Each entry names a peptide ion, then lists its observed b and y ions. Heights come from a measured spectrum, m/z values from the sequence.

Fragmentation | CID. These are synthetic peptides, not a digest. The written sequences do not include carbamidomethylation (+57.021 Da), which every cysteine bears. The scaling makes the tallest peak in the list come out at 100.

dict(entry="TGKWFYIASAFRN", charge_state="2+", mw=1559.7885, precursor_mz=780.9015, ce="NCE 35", peakList={287.171: (9, "b(3)"), 289.162: (3, "y(2)"), 436.230: (9, "y(3)"), 448.737: (3, "b(7)²⁺"), 471.246: (3, "y(8)²⁺"), 473.251: (26, "b(4)"), 484.255: (2, "b(8)²⁺"), 507.267: (12, "y(4)"), 544.780: (2, "y(9)²⁺"), 563.290: (3, "b(10)²⁺"), 594.299: (37, "y(5)"), 620.319: (26, "b(5)"), 636.824: (7, "b(11)²⁺"), 665.337: (62, "y(6)"), 701.867: (28, "y(11)²⁺"), 714.875: (100, "b(12)²⁺"), 730.378: (11, "y(12)²⁺"), 896.466: (26, "b(7)"), 941.484: (50, "y(8)"), 967.504: (30, "b(8)"), 1054.536: (10, "b(9)"), 1088.552: (61, "y(9)"), 1125.573: (7, "b(10)"), 1272.641: (6, "b(11)"), 1274.632: (49, "y(10)"), 1428.742: (1, "b(12)")})

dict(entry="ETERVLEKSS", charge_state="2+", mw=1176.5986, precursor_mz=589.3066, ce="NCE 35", peakList={193.082: (6, "y(2)"), 321.177: (14, "y(3)"), 409.740: (3, "y(7)²⁺"), 450.219: (11, "y(4)"), 474.261: (6, "y(8)²⁺"), 493.269: (14, "b(8)²⁺"), 516.241: (11, "b(4)"), 524.785: (14, "y(9)²⁺"), 536.785: (100, "b(9)²⁺"), 563.304: (9, "y(5)"), 615.310: (9, "b(5)"), 728.394: (31, "b(6)"), 818.473: (6, "y(7)"), 857.436: (69, "b(7)"), 985.531: (29, "b(8)")})

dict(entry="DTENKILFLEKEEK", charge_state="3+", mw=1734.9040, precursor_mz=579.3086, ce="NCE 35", peakList={217.082: (8, "b(2)"), 276.155: (48, "y(2)"), 388.213: (20, "y(6)²⁺"), 405.198: (8, "y(3)"), 461.748: (60, "y(7)²⁺"), 518.290: (44, "y(8)²⁺"), 533.293: (20, "y(4)"), 588.262: (4, "b(5)"), 638.879: (4, "y(10)²⁺"), 662.336: (28, "y(5)"), 695.901: (100, "y(11)²⁺"), 701.346: (16, "b(6)"), 730.885: (56, "b(12)²⁺"), 760.422: (84, "y(12)²⁺"), 775.420: (24, "y(6)"), 795.406: (16, "b(13)²⁺"), 810.946: (4, "y(13)²⁺"), 814.430: (12, "b(7)"), 922.488: (24, "y(7)"), 961.499: (8, "b(8)"), 1035.572: (4, "y(8)")})

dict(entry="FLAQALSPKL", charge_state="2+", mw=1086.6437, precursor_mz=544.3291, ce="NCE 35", peakList={260.197: (8, "y(2)"), 261.160: (38, "b(2)"), 279.186: (4, "y(5)²⁺"), 332.197: (14, "b(3)"), 357.250: (43, "y(3)"), 444.282: (100, "y(4)"), 460.255: (11, "b(4)"), 470.795: (6, "y(9)²⁺"), 478.782: (33, "b(9)²⁺"), 531.293: (13, "b(5)"), 557.366: (20, "y(5)"), 628.403: (26, "y(6)"), 644.377: (61, "b(6)"), 731.409: (19, "b(7)"), 756.461: (20, "y(7)"), 827.499: (100, "y(8)"), 828.461: (32, "b(8)"), 940.583: (2, "y(9)"), 956.556: (10, "b(9)")})

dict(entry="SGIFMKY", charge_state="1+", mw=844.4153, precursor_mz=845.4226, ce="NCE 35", peakList={258.145: (10, "b(3)"), 310.176: (27, "y(2)"), 405.213: (39, "b(4)"), 441.217: (22, "y(3)"), 536.254: (100, "b(5)"), 588.285: (27, "y(4)"), 664.349: (30, "b(6)"), 701.369: (5, "y(5)"), 758.391: (1, "y(6)")})

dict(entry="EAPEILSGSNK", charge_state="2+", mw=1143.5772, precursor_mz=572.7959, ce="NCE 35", peakList={201.087: (1, "b(2)"), 348.188: (1, "y(3)"), 405.209: (10, "y(4)"), 472.756: (100, "y(9)²⁺"), 492.241: (30, "y(5)"), 540.266: (5, "b(5)"), 605.325: (24, "y(6)"), 653.350: (4, "b(6)"), 718.409: (6, "y(7)"), 740.383: (2, "b(7)"), 847.452: (1, "y(8)"), 944.505: (8, "y(9)")})